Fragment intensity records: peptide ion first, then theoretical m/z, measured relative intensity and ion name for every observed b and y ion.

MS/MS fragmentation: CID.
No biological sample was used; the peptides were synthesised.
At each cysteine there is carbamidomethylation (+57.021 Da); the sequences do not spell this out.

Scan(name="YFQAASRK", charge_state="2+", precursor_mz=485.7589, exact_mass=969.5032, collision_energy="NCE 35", mz=np.array([147.113, 303.214, 311.139, 330.693, 390.246, 404.227, 412.706, 439.198, 461.283, 510.235, 532.320, 581.272, 660.379, 807.447, 824.405]), relInt=np.array([3, 4, 28, 19, 22, 50, 3, 19, 47, 8, 100, 4, 99, 5, 10]), assignment=["y1", "y2", "b2", "y6^2", "y3", "y7^2", "b7^2", "b3", "y4", "b4", "y5", "b5", "y6", "y7", "b7"])

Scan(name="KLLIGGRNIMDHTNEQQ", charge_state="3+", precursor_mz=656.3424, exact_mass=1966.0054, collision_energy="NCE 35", mz=np.array([242.186, 275.135, 355.270, 468.354, 483.316, 518.221, 525.376, 548.837, 558.243, 582.397, 606.350, 615.264, 619.268, 674.880, 721.826, 725.403, 738.498, 750.336, 756.327, 782.425, 806.878, 846.946, 863.420, 871.354, 910.975, 919.963, 1002.395, 1211.693]), relInt=np.array([1, 2, 2, 3, 2, 2, 2, 2, 1, 2, 7, 2, 6, 6, 1, 7, 1, 10, 3, 11, 14, 35, 31, 4, 100, 28, 1, 1]), assignment=["b2", "y2", "b3", "b4", "b9^2", "y4", "b5", "b10^2", "y9^2", "b6", "b11^2", "y10^2", "y5", "b12^2", "y12^2", "b13^2", "b7", "y13^2", "y6", "b14^2", "y14^2", "b15^2", "y15^2", "y7", "b16^2", "y16^2", "y8", "b11"])

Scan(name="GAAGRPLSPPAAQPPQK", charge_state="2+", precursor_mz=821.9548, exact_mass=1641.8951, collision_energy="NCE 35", mz=np.array([372.224, 413.226, 452.754, 469.277, 587.820, 597.336, 623.362, 636.346, 668.373, 684.873, 693.896, 710.394, 722.407, 739.410, 748.902, 757.926, 807.447, 836.462, 933.515, 975.537, 1020.547, 1046.574, 1174.633, 1230.684, 1271.686, 1496.797]), relInt=np.array([4, 4, 2, 41, 2, 1, 3, 3, 2, 1, 2, 12, 2, 2, 3, 7, 2, 1, 16, 5, 3, 12, 100, 9, 1, 1]), assignment=["y3", "b5", "b10^2", "y4", "b13^2", "y5", "b7", "b14^2", "y6", "b15^2", "y13^2", "b8", "y14^2", "y7", "b16^2", "y15^2", "b9", "y8", "y9", "b11", "y10", "b12", "b13", "y12", "b14", "b16"])

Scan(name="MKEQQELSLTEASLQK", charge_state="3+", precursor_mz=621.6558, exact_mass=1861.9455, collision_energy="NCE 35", mz=np.array([259.126, 260.143, 275.171, 323.155, 387.676, 388.255, 389.185, 444.218, 445.253, 475.287, 487.734, 488.769, 517.244, 544.276, 545.311, 546.325, 594.800, 609.832, 645.302, 659.321, 673.862, 675.367, 694.840, 737.891, 738.356, 774.345, 776.415, 794.898, 802.412, 858.927, 866.460, 887.429, 889.499, 974.461, 976.531, 1087.545, 1089.615, 1188.593]), relInt=np.array([1, 4, 7, 1, 5, 28, 13, 31, 23, 90, 24, 13, 5, 37, 12, 76, 95, 100, 9, 61, 3, 70, 87, 1, 19, 9, 98, 16, 9, 88, 5, 18, 15, 20, 19, 9, 4, 2]), assignment=["b4^2", "b2", "y2", "b5^2", "b6^2", "y3", "b3", "b7^2", "y8^2", "y4", "b8^2", "y9^2", "b4", "b9^2", "y10^2", "y5", "b10^2", "y11^2", "b5", "b11^2", "y12^2", "y6", "b12^2", "y13^2", "b13^2", "b6", "y7", "b14^2", "y14^2", "b15^2", "y15^2", "b7", "y8", "b8", "y9", "b9", "y10", "b10"])

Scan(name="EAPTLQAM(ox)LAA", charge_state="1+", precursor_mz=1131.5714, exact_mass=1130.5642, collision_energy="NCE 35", mz=np.array([620.307, 640.330, 711.367, 733.391, 858.403, 931.492, 971.487, 1042.524]), relInt=np.array([5, 5, 5, 4, 11, 42, 52, 100]), assignment=["y6", "b6", "b7", "y7", "b8", "y9", "b9", "b10"])

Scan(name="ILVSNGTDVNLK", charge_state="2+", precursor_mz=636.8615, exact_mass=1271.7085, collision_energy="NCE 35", mz=np.array([227.175, 260.197, 326.244, 374.240, 413.276, 430.727, 473.308, 474.243, 523.777, 527.319, 580.320, 584.340, 588.335, 685.388, 689.383, 746.404, 800.415, 860.447, 899.483, 947.479, 1013.526, 1046.548, 1126.610, 1159.632]), relInt=np.array([40, 4, 18, 20, 7, 2, 11, 3, 48, 9, 10, 3, 12, 1, 13, 41, 6, 33, 10, 100, 3, 88, 6, 2]), assignment=["b2", "y2", "b3", "y3", "b4", "y8^2", "y4", "y9^2", "y10^2", "b5", "y11^2", "b6", "y5", "b7", "y6", "y7", "b8", "y8", "b9", "y9", "b10", "y10", "b11", "y11"])

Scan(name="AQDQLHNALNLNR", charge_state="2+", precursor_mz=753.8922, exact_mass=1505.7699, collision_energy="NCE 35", mz=np.array([289.162, 315.130, 402.246, 407.730, 443.188, 476.260, 496.251, 516.289, 532.802, 553.273, 556.273, 596.831, 609.815, 629.373, 654.344, 666.836, 693.331, 700.410, 718.374, 807.374, 814.453, 878.411, 951.512, 991.496, 1064.596, 1105.538, 1192.655, 1218.623, 1307.682, 1332.666]), relInt=np.array([5, 3, 10, 1, 6, 11, 1, 37, 4, 2, 11, 12, 1, 32, 47, 3, 35, 35, 6, 19, 70, 20, 100, 22, 25, 12, 3, 9, 9, 9]), assignment=["y2", "b3", "y3", "y7^2", "b4", "y8^2", "b9^2", "y4", "y9^2", "b10^2", "b5", "y10^2", "b11^2", "y5", "y11^2", "b12^2", "b6", "y6", "y12^2", "b7", "y7", "b8", "y8", "b9", "y9", "b10", "y10", "b11", "y11", "b12"])

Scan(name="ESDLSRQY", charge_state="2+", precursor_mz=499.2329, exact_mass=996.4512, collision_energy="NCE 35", mz=np.array([182.081, 217.082, 310.140, 332.109, 333.682, 344.667, 391.196, 408.696, 434.712, 445.193, 466.241, 532.225, 553.273, 666.357, 688.326, 781.384, 816.385]), relInt=np.array([20, 2, 15, 4, 3, 2, 7, 18, 2, 6, 40, 2, 100, 8, 10, 12, 15]), assignment=["y1", "b2", "y2", "b3", "y5^2", "b6^2", "y6^2", "b7^2", "y7^2", "b4", "y3", "b5", "y4", "y5", "b6", "y6", "b7"])

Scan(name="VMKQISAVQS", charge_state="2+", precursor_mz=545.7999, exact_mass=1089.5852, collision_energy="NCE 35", mz=np.array([231.116, 234.108, 333.177, 344.197, 359.211, 379.715, 404.214, 429.249, 487.270, 491.246, 493.279, 496.266, 600.354, 604.330, 687.386, 732.389, 758.423, 857.491, 860.484, 985.550, 991.524]), relInt=np.array([8, 29, 19, 1, 4, 2, 9, 14, 12, 51, 88, 4, 73, 6, 21, 8, 44, 100, 37, 2, 2]), assignment=["b2", "y2", "y3", "b6^2", "b3", "b7^2", "y4", "b8^2", "b4", "y5", "b9^2", "y9^2", "b5", "y6", "b6", "y7", "b7", "b8", "y8", "b9", "y9"])

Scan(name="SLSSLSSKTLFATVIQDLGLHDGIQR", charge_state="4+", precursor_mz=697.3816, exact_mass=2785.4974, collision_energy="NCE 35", mz=np.array([303.178, 363.188, 419.730, 446.243, 448.241, 455.581, 488.271, 502.785, 504.783, 522.286, 545.965, 562.296, 575.304, 576.319, 588.310, 594.988, 611.838, 626.326, 632.683, 662.336, 666.365, 682.868, 709.064, 711.896, 732.402, 733.739, 738.074, 767.085, 768.438, 772.081, 782.926, 790.430, 791.088, 804.780, 818.444, 828.783, 832.467, 833.790, 838.453, 862.801, 889.980, 891.478, 891.979, 895.474, 946.522, 948.521, 999.044, 1004.562, 1151.631, 1222.668]), relInt=np.array([1, 3, 1, 1, 7, 1, 7, 4, 23, 10, 7, 11, 3, 10, 3, 17, 13, 24, 1, 11, 3, 100, 3, 4, 40, 9, 6, 30, 9, 3, 57, 6, 4, 9, 34, 9, 4, 9, 3, 56, 1, 6, 51, 3, 7, 4, 1, 13, 4, 3]), assignment=["y2", "y6^2", "y7^2", "b9^2", "y8^2", "y12^3", "b5", "b10^2", "y9^2", "y14^3", "y15^3", "y10^2", "b6", "b11^2", "y5", "y16^3", "b12^2", "y11^2", "y17^3", "b7", "y18^3", "y12^2", "y19^3", "b14^2", "y13^2", "b21^3", "y20^3", "y21^3", "b15^2", "b22^3", "y14^2", "b8", "b23^3", "y22^3", "y15^2", "b24^3", "b16^2", "y23^3", "y7", "y24^3", "b17^2", "b9", "y16^2", "y8", "b18^2", "y17^2", "y18^2", "b10", "b11", "b12"])

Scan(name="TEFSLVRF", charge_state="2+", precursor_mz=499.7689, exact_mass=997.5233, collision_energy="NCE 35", mz=np.array([166.086, 231.098, 322.187, 378.166, 384.724, 417.229, 421.256, 449.245, 465.198, 534.340, 578.282, 621.372, 677.350, 768.440, 833.452]), relInt=np.array([22, 27, 96, 9, 18, 28, 100, 1, 21, 32, 8, 45, 8, 77, 39]), assignment=["y1", "b2", "y2", "b3", "y6^2", "b7^2", "y3", "y7^2", "b4", "y4", "b5", "y5", "b6", "y6", "b7"])

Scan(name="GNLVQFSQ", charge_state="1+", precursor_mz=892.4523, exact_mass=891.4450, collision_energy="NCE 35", mz=np.array([285.156, 381.177, 384.224, 509.235, 512.283, 608.304, 659.351, 721.388, 746.383, 835.431]), relInt=np.array([3, 3, 9, 52, 30, 15, 100, 12, 91, 3]), assignment=["b3", "y3", "b4", "y4", "b5", "y5", "b6", "y6", "b7", "y7"])